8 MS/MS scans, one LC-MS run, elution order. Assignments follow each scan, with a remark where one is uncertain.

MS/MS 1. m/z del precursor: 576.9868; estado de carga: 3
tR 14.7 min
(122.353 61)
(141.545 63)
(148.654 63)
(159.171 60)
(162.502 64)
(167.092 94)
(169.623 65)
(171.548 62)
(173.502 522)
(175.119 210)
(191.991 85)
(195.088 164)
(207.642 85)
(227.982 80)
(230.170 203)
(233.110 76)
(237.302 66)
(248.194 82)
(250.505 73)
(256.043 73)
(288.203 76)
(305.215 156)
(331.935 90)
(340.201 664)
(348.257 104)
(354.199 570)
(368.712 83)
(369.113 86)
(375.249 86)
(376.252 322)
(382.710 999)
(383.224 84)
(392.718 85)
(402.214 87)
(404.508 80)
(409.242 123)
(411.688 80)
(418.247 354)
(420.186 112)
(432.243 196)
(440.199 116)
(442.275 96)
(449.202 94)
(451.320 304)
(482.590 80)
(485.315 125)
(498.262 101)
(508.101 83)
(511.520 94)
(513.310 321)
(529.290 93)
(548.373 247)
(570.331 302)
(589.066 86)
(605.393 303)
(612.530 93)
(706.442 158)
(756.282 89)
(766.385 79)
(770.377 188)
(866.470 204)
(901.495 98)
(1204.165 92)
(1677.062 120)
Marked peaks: 451.320 (y1 +K(tmtpro)), 548.373 (y2 +P), 605.393 (y3 +G), 706.442 (y4 +T), 866.470 (y5 +C(cam)), 376.252 (b1 +(tmtpro)-A), 513.310 (b2 +H), 570.331 (b3 +G), 354.199 (b4++ +H), 382.710 (b5++ +G), 432.243 (b6++ +V), 348.257 (a1), 485.315 (a2), 167.092 (internal HG-CO), 195.088 (internal HG), 305.215 (whole tag)
Possible peptides:
1. (tmtpro)-AHGHGVC(cam)TGPK(tmtpro) (prob. 99%)
Measured neutral mass: 1727.939 Da
Order taken from the database: none

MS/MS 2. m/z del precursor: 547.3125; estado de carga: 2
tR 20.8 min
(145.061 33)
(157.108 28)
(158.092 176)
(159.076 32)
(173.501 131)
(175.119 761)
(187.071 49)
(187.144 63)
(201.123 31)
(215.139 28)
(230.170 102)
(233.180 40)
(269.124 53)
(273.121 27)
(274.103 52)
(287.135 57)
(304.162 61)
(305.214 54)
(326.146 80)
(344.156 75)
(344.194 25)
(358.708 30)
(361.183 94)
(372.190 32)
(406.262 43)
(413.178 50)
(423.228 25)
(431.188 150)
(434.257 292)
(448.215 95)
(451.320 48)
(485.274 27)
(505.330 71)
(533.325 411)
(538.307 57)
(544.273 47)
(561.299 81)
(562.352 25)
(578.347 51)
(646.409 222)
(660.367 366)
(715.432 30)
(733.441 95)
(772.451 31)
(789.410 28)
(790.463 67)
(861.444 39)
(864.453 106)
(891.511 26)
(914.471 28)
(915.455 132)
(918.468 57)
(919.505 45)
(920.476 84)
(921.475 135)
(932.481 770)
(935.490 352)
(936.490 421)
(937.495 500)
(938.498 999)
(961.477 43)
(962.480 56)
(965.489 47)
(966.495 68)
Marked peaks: 175.119 (y1 +R), 304.162 (y2 +E), 361.183 (y3 +G), 561.299 (y5 +VT), 660.367 (y6 +V), 434.257 (b1 +(tmtpro)-E), 533.325 (b2 +V), 733.441 (b4 +VT), 790.463 (b5 +G), 919.505 (b6 +E), 157.108 (y1-H2O), 158.092 (y1-NH3), 287.135 (y2-NH3), 344.156 (y3-NH3), 544.273 (y5-NH3), 715.432 (b4-H2O), 772.451 (b5-H2O), 406.262 (a1), 505.330 (a2), 891.511 (a6), 538.307 (prec-H2O++), 305.214 (whole tag)
Possible peptides:
1. (tmtpro)-EVVTGER (prob. 70%)
2. other (prob. 30%)
Measured neutral mass: 1092.610 Da

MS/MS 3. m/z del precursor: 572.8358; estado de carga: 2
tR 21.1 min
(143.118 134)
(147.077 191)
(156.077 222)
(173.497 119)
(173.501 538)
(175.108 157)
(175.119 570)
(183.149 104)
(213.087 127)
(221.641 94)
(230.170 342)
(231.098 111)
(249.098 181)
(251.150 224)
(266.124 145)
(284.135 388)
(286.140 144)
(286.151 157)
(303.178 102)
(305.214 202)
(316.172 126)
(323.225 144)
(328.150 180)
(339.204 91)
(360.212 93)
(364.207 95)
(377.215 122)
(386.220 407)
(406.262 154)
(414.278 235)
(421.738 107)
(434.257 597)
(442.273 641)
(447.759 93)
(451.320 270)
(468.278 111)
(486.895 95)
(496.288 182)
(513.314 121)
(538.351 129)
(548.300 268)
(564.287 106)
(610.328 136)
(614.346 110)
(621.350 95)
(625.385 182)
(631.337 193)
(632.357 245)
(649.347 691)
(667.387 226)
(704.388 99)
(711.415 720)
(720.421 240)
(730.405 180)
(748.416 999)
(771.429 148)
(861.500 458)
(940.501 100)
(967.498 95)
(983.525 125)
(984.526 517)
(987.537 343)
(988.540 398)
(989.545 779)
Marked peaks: none made
Possible peptides: none found
Measured neutral mass: 1143.657 Da

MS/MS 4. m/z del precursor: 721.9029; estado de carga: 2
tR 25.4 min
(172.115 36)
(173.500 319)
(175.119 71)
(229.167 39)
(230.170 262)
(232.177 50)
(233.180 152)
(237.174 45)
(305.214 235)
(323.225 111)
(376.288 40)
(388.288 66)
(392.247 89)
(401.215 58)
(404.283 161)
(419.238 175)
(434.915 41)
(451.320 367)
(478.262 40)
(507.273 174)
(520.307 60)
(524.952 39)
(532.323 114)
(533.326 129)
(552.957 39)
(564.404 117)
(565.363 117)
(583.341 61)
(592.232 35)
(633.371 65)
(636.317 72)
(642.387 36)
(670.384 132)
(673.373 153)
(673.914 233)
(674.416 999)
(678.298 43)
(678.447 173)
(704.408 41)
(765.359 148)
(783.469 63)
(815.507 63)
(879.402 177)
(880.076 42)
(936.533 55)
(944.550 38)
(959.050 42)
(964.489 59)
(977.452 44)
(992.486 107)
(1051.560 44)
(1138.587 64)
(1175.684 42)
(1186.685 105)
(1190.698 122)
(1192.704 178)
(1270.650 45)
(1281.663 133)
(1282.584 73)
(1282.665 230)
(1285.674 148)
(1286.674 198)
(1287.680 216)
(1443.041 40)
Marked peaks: 451.320 (y1 +K(tmtpro)), 564.404 (y2 +L), 678.447 (y3 +N), 936.533 (y5 +EE), 1051.560 (y6 +D), 392.247 (b1 +(tmtpro)-S), 507.273 (b2 +D), 636.317 (b3 +E), 765.359 (b4 +E), 879.402 (b5 +N), 992.486 (b6 +L), 964.489 (a6), 305.214 (whole tag)
Possible peptides:
1. (tmtpro)-SDEENLK(tmtpro) (prob. 99%)
Measured neutral mass: 1441.791 Da
Order taken from the database: none

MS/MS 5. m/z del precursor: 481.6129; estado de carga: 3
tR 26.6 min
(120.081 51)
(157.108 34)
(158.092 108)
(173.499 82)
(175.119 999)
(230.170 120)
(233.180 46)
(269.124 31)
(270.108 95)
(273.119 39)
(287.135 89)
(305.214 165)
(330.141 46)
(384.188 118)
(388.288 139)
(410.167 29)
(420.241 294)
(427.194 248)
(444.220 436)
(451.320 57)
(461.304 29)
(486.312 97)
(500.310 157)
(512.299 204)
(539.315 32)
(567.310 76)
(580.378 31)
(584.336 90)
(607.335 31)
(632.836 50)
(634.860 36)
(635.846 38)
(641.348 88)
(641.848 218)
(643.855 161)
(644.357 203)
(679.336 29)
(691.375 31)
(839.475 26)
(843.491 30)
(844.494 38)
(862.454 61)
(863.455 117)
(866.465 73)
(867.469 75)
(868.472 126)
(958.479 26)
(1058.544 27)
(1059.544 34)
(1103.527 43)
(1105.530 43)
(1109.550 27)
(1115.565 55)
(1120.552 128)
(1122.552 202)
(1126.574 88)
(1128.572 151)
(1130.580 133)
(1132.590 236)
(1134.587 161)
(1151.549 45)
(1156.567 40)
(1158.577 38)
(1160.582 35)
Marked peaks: 175.119 (y1 +R), 444.220 (y4 +PGD), 512.299 (y6++ +FK(tmtpro)), 420.241 (b1 +(tmtpro)-D), 567.310 (b2 +F), 500.310 (b3++ +K(tmtpro)), 634.860 (b6++ +PGD), 157.108 (y1-H2O), 158.092 (y1-NH3), 273.119 (y2-NH3), 330.141 (y3-NH3), 427.194 (y4-NH3), 539.315 (a2), 270.108 (internal PGD), 120.081 (immonium F), 305.214 (whole tag)
Possible peptides:
1. (tmtpro)-DFK(tmtpro)PGDR (prob. 40%)
2. other (prob. 60%)
Measured neutral mass: 1441.817 Da

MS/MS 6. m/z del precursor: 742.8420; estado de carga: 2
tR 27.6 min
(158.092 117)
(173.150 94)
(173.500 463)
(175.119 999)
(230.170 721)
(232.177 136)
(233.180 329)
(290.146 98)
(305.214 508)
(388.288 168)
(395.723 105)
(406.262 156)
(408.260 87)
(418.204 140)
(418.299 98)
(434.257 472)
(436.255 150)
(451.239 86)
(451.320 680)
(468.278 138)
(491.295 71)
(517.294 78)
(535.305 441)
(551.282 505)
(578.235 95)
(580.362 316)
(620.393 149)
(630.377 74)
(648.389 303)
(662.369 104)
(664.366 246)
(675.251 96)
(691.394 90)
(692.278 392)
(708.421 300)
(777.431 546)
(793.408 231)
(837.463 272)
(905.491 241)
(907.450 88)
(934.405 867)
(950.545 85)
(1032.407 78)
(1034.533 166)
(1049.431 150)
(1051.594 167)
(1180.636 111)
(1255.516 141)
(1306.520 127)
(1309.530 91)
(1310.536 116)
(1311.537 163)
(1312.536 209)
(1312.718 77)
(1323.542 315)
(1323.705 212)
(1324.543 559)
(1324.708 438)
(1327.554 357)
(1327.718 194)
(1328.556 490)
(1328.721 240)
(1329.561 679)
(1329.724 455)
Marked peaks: 175.119 (y1 +R), 290.146 (y2 +D), 418.204 (y3 +Q), 578.235 (y4 +C(cam)), 692.278 (y5 +N), 934.405 (y7 +LE), 1049.431 (y8 +D), 436.255 (b1 +(tmtpro)-M), 551.282 (b2 +D), 664.366 (b3 +L), 793.408 (b4 +E), 907.450 (b5 +N), 158.092 (y1-NH3), 675.251 (y5-NH3), 1032.407 (y8-NH3), 408.260 (a1), 305.214 (whole tag)
Possible peptides:
1. (tmtpro)-MDLENC(cam)QDR (prob. 99%)
Measured neutral mass: 1483.669 Da
Order taken from the database: none

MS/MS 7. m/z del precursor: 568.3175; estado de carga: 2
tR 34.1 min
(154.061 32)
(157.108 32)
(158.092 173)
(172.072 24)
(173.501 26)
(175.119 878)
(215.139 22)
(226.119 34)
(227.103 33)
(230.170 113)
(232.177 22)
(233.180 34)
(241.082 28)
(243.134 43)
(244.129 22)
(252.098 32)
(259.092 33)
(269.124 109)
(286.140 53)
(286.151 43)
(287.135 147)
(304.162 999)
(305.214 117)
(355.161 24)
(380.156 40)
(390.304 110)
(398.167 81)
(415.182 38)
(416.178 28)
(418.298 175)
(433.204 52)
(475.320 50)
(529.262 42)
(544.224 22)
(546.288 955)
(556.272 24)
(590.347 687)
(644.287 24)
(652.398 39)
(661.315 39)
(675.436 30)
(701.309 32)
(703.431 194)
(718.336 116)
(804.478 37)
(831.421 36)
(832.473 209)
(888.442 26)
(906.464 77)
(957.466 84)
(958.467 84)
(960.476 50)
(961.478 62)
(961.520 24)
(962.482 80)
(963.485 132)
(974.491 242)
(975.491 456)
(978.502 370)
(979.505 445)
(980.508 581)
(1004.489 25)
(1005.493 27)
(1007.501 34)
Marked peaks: 175.119 (y1 +R), 304.162 (y2 +E), 433.204 (y3 +E), 546.288 (y4 +I), 661.315 (y5 +D), 718.336 (y6 +G), 418.298 (b1 +(tmtpro)-I), 475.320 (b2 +G), 590.347 (b3 +D), 703.431 (b4 +I), 832.473 (b5 +E), 961.520 (b6 +E), 157.108 (y1-H2O), 158.092 (y1-NH3), 286.151 (y2-H2O), 287.135 (y2-NH3), 416.178 (y3-NH3), 529.262 (y4-NH3), 644.287 (y5-NH3), 701.309 (y6-NH3), 390.304 (a1), 675.436 (a4), 804.478 (a5), 215.139 (internal IE-CO), 241.082 (internal EE-H2O), 243.134 (internal IE), 259.092 (internal EE), 286.140 (internal GDI), 415.182 (internal GDIE), 305.214 (whole tag)
Possible peptides:
1. (tmtpro)-IGDIEER (prob. 90%)
Measured neutral mass: 1134.620 Da
Order taken from the database: none

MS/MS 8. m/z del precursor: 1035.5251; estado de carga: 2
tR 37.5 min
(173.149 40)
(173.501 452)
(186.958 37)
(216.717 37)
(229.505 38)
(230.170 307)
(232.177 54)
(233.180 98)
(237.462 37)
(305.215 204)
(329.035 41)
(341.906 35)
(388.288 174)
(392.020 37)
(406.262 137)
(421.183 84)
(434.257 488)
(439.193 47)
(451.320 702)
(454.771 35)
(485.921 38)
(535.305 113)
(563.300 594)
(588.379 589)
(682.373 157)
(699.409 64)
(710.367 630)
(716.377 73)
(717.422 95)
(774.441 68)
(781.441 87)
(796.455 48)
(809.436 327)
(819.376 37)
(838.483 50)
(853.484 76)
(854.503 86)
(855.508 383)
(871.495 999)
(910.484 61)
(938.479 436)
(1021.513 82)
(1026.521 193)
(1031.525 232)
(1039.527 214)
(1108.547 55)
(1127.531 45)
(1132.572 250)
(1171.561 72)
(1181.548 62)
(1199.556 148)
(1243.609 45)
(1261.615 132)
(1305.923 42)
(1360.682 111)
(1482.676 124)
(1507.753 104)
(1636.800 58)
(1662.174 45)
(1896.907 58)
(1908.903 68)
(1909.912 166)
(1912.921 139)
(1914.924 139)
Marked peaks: 451.320 (y1 +K(tmtpro)), 588.379 (y2 +H), 717.422 (y3 +E), 774.441 (y4 +G), 871.495 (y5 +P), 1031.525 (y6 +C(cam)), 1132.572 (y7 +T), 1261.615 (y8 +E), 1360.682 (y9 +V), 1507.753 (y10 +F), 1636.800 (y11 +E), 434.257 (b1 +(tmtpro)-E), 563.300 (b2 +E), 710.367 (b3 +F), 809.436 (b4 +V), 938.479 (b5 +E), 1039.527 (b6 +T), 1199.556 (b7 +C(cam)), 1482.676 (b10 +PGE), 699.409 (y3-H2O), 853.484 (y5-H2O), 1243.609 (y8-H2O), 1021.513 (b6-H2O), 1181.548 (b7-H2O), 406.262 (a1), 535.305 (a2), 682.373 (a3), 781.441 (a4), 910.484 (a5), 1171.561 (a7), 1026.521 (prec-H2O++), 421.183 (internal PGEH), 305.215 (whole tag)
Possible peptides:
1. (tmtpro)-EEFVETC(cam)PGEHK(tmtpro) (prob. 99%)
Measured neutral mass: 2069.036 Da
Order taken from the database: none

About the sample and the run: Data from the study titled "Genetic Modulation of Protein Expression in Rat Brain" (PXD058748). Organism: Rattus norvegicus. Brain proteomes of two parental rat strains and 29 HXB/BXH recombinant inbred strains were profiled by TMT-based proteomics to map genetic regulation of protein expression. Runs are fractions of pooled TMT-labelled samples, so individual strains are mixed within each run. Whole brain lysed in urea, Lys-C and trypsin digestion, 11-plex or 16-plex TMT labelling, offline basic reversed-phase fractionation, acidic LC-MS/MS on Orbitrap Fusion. The sample: material: whole brain. Digest: trypsin. MS/MS on Orbitrap Fusion, fragmentation by HCD.